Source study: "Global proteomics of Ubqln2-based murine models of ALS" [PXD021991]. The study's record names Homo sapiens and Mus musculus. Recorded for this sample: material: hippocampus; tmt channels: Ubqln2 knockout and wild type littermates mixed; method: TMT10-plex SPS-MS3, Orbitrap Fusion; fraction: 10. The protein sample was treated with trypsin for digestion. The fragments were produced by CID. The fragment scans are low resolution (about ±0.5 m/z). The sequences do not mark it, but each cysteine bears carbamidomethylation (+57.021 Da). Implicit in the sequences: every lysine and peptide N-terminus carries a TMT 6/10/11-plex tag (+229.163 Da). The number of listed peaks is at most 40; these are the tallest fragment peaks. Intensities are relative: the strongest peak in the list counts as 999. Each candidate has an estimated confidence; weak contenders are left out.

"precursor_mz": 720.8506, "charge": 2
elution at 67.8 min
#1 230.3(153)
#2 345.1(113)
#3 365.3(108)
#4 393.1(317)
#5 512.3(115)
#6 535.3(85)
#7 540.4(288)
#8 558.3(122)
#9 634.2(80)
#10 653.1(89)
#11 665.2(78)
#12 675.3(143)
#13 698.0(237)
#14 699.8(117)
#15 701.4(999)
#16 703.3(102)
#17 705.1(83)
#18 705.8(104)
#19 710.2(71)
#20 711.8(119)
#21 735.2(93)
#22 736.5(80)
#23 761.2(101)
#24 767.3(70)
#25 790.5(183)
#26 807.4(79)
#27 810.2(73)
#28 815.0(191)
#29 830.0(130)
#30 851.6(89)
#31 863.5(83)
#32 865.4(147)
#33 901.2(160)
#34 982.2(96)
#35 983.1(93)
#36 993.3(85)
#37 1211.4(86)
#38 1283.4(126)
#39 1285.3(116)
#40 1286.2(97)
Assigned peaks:
665.2 y(5)
736.5 y(6) +A
807.4 y(7) +A
993.3 y(9) +SV
535.3 b(3) +SMS
634.2 b(4) +V
863.5 b(7) +AAS
711.8 parent-H2O++
Top hit: SMSVAASCWGR
Conf.: strong, 90%
Runners-up: -
Precursor error: +1.0 ppm
Intensity explained: 12%
Cleavages seen: 6 of 10
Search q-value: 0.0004
Source protein: Membrane-associated phosphatidylinositol transfer protein 2 (Pitpnm2, Q6ZPQ6)
Location: 1310-1320
Precursor neutral mass: 1439.687 Da
Order not shown by the fragments: S1-M2, C8-R11